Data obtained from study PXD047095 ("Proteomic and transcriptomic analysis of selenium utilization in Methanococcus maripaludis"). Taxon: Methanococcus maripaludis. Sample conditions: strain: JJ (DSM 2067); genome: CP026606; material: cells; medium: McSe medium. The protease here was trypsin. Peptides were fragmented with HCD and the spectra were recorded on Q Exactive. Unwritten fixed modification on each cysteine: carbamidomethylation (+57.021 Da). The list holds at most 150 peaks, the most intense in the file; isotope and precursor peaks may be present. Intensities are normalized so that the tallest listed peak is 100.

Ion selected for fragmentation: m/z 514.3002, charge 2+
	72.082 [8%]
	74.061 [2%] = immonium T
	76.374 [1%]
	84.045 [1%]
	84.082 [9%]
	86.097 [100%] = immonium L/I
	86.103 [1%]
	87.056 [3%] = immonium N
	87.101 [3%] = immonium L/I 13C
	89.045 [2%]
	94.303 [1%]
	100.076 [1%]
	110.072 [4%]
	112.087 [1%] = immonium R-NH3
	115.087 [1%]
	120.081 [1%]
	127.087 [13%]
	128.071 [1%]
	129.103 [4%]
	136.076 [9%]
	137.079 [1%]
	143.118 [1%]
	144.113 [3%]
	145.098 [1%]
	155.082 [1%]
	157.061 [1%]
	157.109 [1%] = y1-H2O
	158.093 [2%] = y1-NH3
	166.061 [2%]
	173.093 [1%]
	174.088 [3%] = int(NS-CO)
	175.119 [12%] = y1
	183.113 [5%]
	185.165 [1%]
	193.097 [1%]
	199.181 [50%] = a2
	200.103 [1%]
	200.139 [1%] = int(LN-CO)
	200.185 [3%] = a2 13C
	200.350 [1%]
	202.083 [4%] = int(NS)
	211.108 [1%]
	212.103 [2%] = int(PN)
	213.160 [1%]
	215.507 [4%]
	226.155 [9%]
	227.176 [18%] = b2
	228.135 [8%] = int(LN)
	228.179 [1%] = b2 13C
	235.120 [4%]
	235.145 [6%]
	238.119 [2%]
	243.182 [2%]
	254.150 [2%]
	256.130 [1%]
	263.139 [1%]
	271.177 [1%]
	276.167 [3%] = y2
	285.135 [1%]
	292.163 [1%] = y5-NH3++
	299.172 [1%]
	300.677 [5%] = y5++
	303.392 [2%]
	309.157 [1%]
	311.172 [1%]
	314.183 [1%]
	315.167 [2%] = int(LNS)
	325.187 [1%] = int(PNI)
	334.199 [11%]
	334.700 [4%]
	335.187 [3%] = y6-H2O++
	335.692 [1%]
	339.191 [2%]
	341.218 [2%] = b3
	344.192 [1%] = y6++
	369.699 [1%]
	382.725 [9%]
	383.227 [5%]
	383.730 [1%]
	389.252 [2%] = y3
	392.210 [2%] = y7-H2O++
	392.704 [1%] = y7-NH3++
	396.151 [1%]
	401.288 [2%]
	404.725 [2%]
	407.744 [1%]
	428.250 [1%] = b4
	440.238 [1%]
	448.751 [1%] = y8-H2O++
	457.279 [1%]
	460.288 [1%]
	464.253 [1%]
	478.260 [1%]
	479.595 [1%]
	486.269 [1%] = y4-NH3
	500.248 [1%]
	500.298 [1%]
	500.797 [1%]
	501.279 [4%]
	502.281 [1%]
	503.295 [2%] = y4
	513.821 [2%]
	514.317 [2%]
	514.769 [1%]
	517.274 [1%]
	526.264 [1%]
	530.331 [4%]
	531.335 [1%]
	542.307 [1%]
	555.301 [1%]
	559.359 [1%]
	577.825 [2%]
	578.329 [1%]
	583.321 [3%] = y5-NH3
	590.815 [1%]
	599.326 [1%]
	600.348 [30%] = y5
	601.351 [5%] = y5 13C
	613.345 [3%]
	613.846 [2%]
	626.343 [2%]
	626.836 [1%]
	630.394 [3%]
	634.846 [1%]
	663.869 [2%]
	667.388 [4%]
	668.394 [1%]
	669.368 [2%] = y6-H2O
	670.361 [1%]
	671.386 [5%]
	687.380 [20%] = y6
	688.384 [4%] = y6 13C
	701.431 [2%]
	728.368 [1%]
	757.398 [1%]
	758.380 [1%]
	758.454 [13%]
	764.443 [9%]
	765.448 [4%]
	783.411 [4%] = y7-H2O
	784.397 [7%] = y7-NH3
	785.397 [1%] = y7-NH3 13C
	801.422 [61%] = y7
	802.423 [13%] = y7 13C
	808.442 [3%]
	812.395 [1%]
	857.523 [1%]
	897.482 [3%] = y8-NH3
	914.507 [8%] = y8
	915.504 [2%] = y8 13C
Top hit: ILNSPNITR (firm, 99%)
Precursor error: +3.6 ppm
Share of listed intensity explained: 62%
Cleavages seen: 8 of 8
Neutral mass: 1026.586 Da
Stretches of unproven order: none